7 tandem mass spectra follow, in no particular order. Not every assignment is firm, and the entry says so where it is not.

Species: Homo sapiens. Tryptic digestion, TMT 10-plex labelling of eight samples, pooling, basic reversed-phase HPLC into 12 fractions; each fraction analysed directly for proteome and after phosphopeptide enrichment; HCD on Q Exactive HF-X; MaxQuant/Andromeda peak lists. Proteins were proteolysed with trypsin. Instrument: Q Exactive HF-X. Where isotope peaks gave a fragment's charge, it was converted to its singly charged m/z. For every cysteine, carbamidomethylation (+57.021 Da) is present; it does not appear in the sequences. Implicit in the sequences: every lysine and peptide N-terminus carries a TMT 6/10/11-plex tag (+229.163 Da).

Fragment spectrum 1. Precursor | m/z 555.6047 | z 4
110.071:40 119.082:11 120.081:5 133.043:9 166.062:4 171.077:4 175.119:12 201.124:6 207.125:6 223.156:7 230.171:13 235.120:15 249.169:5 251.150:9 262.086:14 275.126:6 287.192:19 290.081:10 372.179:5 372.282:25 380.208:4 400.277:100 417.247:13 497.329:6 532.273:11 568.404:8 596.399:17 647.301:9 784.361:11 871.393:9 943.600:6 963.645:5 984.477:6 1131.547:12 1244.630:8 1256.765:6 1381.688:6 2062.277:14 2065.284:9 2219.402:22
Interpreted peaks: precursor+ = 2219.40, cleaved tag = 230.17, b7+ = 1256.77, b4+ = 943.60, y4+ = 963.65
Peptide: VKQEVVDVMKK (low)
Observed mass: 2218.390 Da

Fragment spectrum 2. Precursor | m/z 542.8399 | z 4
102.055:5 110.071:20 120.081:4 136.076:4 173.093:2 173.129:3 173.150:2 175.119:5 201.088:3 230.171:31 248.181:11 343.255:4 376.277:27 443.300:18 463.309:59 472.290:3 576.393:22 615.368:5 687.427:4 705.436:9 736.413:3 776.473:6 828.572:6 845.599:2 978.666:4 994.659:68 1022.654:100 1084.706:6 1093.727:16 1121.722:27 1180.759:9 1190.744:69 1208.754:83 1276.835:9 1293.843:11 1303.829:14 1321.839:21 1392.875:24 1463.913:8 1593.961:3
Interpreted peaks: b5+ = 1022.65, b7+ = 1208.75, b7-H2O+ = 1190.74, a5+ = 994.66, y2+ = 463.31, cleaved tag = 230.17, y1+ = 376.28, b6+ = 1121.72, b9+ = 1392.88, y3+ = 576.39, b8+ = 1321.84, immonium H = 110.07, b4++ = 443.30, a6+ = 1093.73, b8-H2O+ = 1303.83, a8+ = 1293.84, a7+ = 1180.76, y4+ = 705.44, b10+ = 1463.91, b3+ = 828.57, y5+ = 776.47, immonium E = 102.06, b1+ = 343.26, y4-H2O+ = 687.43, internal AE = 201.09, y7-NH3++ = 472.29, internal AE-CO = 173.09
Peptide: LQKGHVSLAAELSK (high)
Matched intensity: 91% | Observed mass: 2167.330 Da

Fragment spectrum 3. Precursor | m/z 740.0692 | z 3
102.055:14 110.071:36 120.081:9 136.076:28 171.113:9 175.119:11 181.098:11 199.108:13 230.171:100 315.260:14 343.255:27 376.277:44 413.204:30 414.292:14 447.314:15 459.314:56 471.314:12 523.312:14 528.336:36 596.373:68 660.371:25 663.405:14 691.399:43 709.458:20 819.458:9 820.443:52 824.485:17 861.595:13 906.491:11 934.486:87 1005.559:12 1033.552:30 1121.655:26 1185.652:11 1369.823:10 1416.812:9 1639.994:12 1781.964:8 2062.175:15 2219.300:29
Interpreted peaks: cleaved tag = 230.17, b7+ = 934.49, y3-CH4SO+ = 596.37, y2-CH4SO+ = 459.31, b6+ = 820.44, y1+ = 376.28, b5+ = 691.40, b4+ = 528.34, immonium H = 110.07, b8+ = 1033.55, internal PTVD = 413.20, immonium Y = 136.08, b1+ = 343.26, y8-CH4SO+ = 1121.66, y3+ = 660.37, y4-CH4SO+ = 709.46, y5-CH4SO+ = 824.49, a1+ = 315.26, immonium E = 102.06, a5+ = 663.41, y2+ = 523.31, b2+ = 414.29, internal PT = 199.11, b3+ = 471.31, a8+ = 1005.56, y8+ = 1185.65, internal PT-H2O = 181.10, a7+ = 906.49, internal PT-CO = 171.11
Peptide: LAGGYENVPTVDIHM[Oxidation]K (high)
Matched intensity: 86% | Observed mass: 2217.186 Da

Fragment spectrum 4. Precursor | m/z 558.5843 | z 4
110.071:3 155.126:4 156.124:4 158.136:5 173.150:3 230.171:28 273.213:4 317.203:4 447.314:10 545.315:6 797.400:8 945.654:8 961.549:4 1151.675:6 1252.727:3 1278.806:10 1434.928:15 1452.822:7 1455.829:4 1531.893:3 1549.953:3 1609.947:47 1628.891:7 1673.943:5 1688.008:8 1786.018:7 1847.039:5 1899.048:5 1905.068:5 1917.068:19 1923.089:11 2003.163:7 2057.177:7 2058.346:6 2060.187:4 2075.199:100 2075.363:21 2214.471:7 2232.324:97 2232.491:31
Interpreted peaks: cleaved tag = 230.17, y7+ = 1434.93, y2+ = 447.31, b5+ = 797.40, b3+ = 545.32, b1+ = 317.20, y8+ = 1549.95, immonium H = 110.07
Peptide: SVEHDKASKDAK (fairly high)
Matched intensity: 14% | Observed mass: 2230.308 Da

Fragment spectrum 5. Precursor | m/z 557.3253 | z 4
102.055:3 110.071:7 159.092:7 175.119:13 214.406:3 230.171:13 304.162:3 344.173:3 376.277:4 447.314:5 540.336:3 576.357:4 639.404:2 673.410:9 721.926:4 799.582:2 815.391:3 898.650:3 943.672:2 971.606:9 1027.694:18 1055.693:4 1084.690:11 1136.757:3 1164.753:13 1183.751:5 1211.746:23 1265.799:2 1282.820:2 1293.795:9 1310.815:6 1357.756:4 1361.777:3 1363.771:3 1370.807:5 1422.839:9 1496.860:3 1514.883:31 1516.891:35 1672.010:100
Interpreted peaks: b5+ = 1027.69, cleaved tag = 230.17, b6+ = 1164.75, b7+ = 1293.80, y4+ = 673.41, b8+ = 1422.84, immonium H = 110.07, y2+ = 447.31, y1+ = 376.28, y3+ = 576.36, b4+ = 898.65, a6+ = 1136.76, immonium E = 102.06, a7+ = 1265.80, b3+ = 799.58
Peptide: IVKVEHEEMPEAK (high)
Matched intensity: 27% | Observed mass: 2225.272 Da

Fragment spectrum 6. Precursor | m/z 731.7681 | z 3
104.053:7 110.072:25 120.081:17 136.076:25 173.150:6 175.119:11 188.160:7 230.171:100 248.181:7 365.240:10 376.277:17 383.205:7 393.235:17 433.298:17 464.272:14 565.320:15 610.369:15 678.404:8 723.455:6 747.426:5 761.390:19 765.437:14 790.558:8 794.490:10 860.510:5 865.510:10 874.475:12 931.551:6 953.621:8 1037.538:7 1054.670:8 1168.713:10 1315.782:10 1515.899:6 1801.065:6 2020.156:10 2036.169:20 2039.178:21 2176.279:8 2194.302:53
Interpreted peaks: cleaved tag = 230.17, immonium Y = 136.08, y2+ = 433.30, y1+ = 376.28, immonium F = 120.08, b1+ = 393.24, b3+ = 565.32, b5+ = 765.44, b2+ = 464.27, y7+ = 1315.78, a1+ = 365.24, y6+ = 1168.71, y4+ = 953.62, b4+ = 678.40, y3+ = 790.56, y5+ = 1054.67, y9+ = 1515.90, y12+ = 1801.07, b5-H2O+ = 747.43, b6-H2O+ = 860.51
Peptide: YATLSLFNTYKGK (high)
Matched intensity: 55% | Observed mass: 2192.282 Da

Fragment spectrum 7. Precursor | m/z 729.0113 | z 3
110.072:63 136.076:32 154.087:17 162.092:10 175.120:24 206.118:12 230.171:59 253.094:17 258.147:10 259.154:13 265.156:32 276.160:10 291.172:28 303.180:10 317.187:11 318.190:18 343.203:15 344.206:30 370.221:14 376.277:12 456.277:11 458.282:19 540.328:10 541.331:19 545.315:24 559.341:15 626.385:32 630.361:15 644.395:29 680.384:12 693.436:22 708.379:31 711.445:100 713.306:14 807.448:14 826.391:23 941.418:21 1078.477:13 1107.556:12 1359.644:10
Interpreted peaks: immonium H = 110.07, cleaved tag = 230.17, immonium Y = 136.08, b4+ = 708.38, y1+ = 175.12, b3+ = 545.32, y6+ = 826.39, y7+ = 941.42, b2+ = 458.28, y5+ = 713.31, b5+ = 807.45, y8+ = 1078.48, a4+ = 680.38, b8+ = 1107.56, b10+ = 1359.64
Peptide: LDSYVNADHDLYCNTR (high)
Matched intensity: 42% | Observed mass: 2184.012 Da